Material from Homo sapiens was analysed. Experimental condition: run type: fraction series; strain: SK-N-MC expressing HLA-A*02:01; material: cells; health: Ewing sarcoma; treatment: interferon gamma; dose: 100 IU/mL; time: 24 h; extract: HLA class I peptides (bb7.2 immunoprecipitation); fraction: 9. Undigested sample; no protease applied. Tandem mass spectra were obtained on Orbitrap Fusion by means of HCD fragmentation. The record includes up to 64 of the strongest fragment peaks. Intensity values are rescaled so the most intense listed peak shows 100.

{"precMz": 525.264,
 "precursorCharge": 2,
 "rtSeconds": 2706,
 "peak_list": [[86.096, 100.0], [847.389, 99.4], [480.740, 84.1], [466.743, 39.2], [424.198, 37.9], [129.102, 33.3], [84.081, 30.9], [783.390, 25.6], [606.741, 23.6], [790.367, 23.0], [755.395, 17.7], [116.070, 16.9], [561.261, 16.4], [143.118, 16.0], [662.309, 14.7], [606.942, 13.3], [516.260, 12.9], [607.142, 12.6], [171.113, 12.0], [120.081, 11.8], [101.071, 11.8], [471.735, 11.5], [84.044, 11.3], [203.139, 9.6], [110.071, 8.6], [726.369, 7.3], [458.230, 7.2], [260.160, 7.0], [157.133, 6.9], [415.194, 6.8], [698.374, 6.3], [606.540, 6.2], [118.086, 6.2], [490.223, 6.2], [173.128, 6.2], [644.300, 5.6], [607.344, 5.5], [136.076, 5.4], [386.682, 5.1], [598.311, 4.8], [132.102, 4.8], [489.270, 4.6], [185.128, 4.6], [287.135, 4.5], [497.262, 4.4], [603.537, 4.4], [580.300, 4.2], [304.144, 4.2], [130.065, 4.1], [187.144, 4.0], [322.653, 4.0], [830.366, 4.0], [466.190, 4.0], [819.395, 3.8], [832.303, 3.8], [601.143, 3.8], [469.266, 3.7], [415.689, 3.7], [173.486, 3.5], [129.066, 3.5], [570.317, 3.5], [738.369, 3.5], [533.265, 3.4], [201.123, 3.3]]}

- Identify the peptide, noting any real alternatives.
  RM[Oxidation]WATQGLA (prob. 99%)

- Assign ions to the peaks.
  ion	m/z
Imm-Q-NH3	84.044
Imm-L/I	86.096
Imm-Q	101.071
GL-CO internal	143.118
GL internal	171.113
y2-H2O	185.128
y2	203.139
y3	260.160
TQG internal	287.135
b2	304.144
b5-H2O++	322.653
b6-H2O++	386.682
b7-H2O++	415.194
b7-NH3++	415.689
b7++	424.198
b8-H2O++	471.735
b8++	480.740
y5	489.270
b3	490.223
b4-CH4SO	497.262
precursor-H2O++	516.260
a4	533.265
b4	561.261
b5-CH4SO	598.311
b5-H2O	644.300
b5	662.309
b6-CH4SO	726.369
b7-CH4SO	783.390
b6	790.367
a7	819.395
b7-NH3	830.366
b7	847.389

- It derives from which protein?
  Mesencephalic astrocyte-derived neurotrophic factor (MANF, P55145), residues 3 to 11.

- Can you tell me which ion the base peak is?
  Ion Imm-L/I is the peak at m/z 86.096: the immonium ion of leucine or isoleucine.

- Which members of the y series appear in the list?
  y2, y3 and y5.